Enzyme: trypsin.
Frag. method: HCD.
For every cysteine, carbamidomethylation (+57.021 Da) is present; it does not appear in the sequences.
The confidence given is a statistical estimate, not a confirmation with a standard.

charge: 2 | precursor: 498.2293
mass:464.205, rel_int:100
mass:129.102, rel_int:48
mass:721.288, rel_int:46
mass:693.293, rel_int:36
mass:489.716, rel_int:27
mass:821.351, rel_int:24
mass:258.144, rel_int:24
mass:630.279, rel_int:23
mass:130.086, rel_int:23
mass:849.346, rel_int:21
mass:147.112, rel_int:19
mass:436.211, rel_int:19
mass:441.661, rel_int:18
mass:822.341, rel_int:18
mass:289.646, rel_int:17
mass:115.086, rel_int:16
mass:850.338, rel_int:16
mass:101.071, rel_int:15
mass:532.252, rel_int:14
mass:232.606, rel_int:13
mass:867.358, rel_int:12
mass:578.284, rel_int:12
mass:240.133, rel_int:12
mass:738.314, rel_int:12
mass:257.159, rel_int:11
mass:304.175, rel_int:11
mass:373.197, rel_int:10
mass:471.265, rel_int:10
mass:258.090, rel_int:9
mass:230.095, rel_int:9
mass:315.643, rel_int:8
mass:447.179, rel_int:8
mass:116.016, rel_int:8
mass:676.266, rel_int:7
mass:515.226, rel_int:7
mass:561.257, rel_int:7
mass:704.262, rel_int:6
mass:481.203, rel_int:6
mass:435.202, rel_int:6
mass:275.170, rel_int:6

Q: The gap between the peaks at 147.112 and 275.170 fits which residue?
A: Subtraction gives 128.058, which matches the residue mass of glutamine (Q) (128.059).

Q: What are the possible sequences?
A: RFCPCQK, probability 99%

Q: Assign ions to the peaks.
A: 464.205: b3; 129.102: y1-H2O; 721.288: b5; 693.293: a5; 489.716: precursor-NH3²⁺; 821.351: a6; 258.144: y2-NH3; 130.086: y1-NH3; 849.346: b6; 147.112: y1; 436.211: a3; 101.071: imm Q; 532.252: y4; 257.159: y2-H2O; 304.175: b2; 258.090: int CP; 230.095: int CP-CO; 447.179: b3-NH3; 515.226: y4-NH3; 561.257: b4; 704.262: b5-NH3; 435.202: y3; 275.170: y2

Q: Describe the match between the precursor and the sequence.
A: Compared with the calculated m/z (498.2311), the error amounts to -3.7 ppm.

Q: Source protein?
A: NF-X1-type zinc finger protein NFXL1 (NFXL1, Q6ZNB6), residues 394 to 400.

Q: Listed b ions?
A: b2, b3, b4, b5 and b6.

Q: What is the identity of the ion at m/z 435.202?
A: For m/z 435.202, the assignment is y3: the last 3 residues (CQK), charge 1+.